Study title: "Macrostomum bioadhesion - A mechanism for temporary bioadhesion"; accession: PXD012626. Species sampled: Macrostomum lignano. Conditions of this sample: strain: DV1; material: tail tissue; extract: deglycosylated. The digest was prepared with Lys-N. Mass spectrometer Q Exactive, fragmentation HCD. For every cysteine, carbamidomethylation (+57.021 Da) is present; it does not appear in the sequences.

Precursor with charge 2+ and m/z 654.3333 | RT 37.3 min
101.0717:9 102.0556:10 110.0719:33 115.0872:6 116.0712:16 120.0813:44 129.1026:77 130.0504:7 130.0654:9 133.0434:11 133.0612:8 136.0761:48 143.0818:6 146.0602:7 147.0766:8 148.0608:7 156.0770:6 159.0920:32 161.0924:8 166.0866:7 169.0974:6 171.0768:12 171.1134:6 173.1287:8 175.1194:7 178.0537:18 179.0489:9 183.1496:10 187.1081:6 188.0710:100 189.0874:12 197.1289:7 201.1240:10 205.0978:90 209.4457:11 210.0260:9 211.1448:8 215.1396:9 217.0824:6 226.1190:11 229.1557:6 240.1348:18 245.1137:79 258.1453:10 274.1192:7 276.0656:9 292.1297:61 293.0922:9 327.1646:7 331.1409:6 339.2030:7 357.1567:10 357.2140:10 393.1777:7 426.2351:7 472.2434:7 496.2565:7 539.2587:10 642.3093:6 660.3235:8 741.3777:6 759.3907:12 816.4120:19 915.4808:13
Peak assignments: 205.0978: y1 +W | 292.1297: y2 +S | 393.1777: y3 +T | 258.1453: b2 +KE | 357.2140: b3 +V | 472.2434: b4 +D | 660.3235: b6 +TS | 759.3907: b7 +V | 816.4120: b8 +G | 915.4808: b9 +V | 274.1192: y2-18 | 240.1348: b2-18 | 339.2030: b3-18 | 642.3093: b6-18 | 741.3777: b7-18 | 102.0556: imm E | 159.0920: imm W
Candidate peptides:
1. KEVDTSVGVTSW, 0.90
PTMs: none; Molecular formula: C57H90N14O21; Calculated monoisotopic mass: 1306.6405 Da; Intensity explained: 31%; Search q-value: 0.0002; Precursor neutral mass: 1306.652 Da; Order not fixed by the main ion series: K1-E2, T5-S6